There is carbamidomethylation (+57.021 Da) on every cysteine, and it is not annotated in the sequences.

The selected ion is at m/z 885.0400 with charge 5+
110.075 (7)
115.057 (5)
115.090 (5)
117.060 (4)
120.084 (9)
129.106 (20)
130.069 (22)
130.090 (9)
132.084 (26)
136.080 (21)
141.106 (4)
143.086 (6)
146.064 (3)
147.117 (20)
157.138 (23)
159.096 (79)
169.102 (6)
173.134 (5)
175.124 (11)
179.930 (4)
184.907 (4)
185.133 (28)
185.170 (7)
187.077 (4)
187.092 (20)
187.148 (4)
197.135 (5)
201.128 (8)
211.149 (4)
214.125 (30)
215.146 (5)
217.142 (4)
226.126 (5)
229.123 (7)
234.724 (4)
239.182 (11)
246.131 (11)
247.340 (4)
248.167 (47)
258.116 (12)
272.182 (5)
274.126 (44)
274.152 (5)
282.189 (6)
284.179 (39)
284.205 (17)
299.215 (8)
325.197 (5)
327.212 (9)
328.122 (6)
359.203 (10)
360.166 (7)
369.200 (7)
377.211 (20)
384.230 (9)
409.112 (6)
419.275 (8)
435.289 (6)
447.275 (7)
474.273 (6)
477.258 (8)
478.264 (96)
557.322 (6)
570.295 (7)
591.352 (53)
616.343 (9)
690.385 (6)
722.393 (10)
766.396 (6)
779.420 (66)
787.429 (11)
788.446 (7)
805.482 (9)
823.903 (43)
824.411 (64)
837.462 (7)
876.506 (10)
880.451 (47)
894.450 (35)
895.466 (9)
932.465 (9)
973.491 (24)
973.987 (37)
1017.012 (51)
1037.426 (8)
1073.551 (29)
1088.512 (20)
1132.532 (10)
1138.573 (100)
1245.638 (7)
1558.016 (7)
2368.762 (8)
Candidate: SSVLHGMVFKKETEGDVTSVKDAKIAVYSCPFDGM[Oxidation]ITETK (confidence 0.55)
Annotated peaks: {"973.491": "b18^2", "973.987": "b18^2+i", "1017.012": "b19^2"}

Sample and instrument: Sample: Homo sapiens. Fragmentation method: HCD.